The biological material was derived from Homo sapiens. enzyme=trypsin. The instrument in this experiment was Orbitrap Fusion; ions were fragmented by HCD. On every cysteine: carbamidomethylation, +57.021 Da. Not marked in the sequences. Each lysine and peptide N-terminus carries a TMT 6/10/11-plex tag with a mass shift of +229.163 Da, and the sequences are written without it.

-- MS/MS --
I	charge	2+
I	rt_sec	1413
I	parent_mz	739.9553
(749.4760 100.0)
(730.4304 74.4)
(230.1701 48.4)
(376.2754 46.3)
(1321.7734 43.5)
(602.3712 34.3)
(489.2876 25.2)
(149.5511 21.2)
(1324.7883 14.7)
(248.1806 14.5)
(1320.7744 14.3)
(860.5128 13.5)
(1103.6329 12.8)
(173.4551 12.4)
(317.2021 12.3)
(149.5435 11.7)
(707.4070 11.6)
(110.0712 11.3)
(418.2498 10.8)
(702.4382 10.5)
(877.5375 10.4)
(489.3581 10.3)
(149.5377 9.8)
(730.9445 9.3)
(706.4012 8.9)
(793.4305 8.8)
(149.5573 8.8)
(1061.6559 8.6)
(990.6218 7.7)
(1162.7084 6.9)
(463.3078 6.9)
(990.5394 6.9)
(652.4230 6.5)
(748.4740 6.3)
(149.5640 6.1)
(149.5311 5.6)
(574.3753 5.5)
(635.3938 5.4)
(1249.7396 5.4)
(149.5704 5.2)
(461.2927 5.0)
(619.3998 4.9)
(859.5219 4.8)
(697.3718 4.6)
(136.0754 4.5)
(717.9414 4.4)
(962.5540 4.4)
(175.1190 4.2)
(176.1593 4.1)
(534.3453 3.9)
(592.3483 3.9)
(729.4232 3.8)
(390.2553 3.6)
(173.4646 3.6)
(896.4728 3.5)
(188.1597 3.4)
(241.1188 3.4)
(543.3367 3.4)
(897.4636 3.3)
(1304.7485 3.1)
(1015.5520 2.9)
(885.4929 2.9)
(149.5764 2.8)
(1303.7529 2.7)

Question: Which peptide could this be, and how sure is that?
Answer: STALQPYIK
Match confidence: 99%
Not ruled out: none found

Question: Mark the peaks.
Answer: 749.4760 (y4); 730.4304 (b5); 230.1701 (intact tag); 376.2754 (y1); 602.3712 (b4); 489.2876 (b3); 860.5128 (y5-NH3); 1103.6329 (b8); 317.2021 (b1); 418.2498 (b2); 702.4382 (a5); 877.5375 (y5); 489.3581 (y2); 730.9445 (precursor-H2O 2+); 1061.6559 (y7); 990.6218 (y6); 1162.7084 (y8); 990.5394 (b7); 652.4230 (y3); 574.3753 (a4); 635.3938 (y3-NH3); 461.2927 (a3); 136.0754 (imm Y); 962.5540 (a7); 390.2553 (a2)

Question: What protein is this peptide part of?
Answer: Rho GTPase-activating protein 35 (ARHGAP35, Q9NRY4), residues 110 to 118.

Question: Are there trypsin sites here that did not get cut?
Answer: Zero.